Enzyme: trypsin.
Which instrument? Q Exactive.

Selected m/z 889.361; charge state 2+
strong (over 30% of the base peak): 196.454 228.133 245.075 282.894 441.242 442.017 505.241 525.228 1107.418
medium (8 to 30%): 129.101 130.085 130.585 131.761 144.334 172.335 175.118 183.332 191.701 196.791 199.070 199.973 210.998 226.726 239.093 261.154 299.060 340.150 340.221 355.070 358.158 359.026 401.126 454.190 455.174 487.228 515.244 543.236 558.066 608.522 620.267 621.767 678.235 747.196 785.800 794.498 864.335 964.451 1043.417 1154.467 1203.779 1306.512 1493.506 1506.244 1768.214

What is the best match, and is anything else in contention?
EDLNAQDQDEDPM(+15.99)NK (prob. 99%)

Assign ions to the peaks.
261.154 [y2]; 505.241 [y4]; 620.267 [y5]; 864.335 [y7]; 1107.418 [y9]; 1306.512 [y11]; 245.075 [b2]; 358.158 [b3]; 543.236 [b5]; 129.101 [y1-H2O]; 130.085 [y1-NH3]; 441.242 [y4-CH4SO]; 487.228 [y4-H2O]; 1043.417 [y9-CH4SO]; 340.150 [b3-H2O]; 454.190 [b4-H2O]; 455.174 [b4-NH3]; 525.228 [b5-H2O]; 515.244 [a5]

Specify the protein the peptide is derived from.
Eukaryotic translation initiation factor 3 subunit G (EIF3G, A0A671WZM3), residues 90 to 104.

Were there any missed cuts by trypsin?
There are none.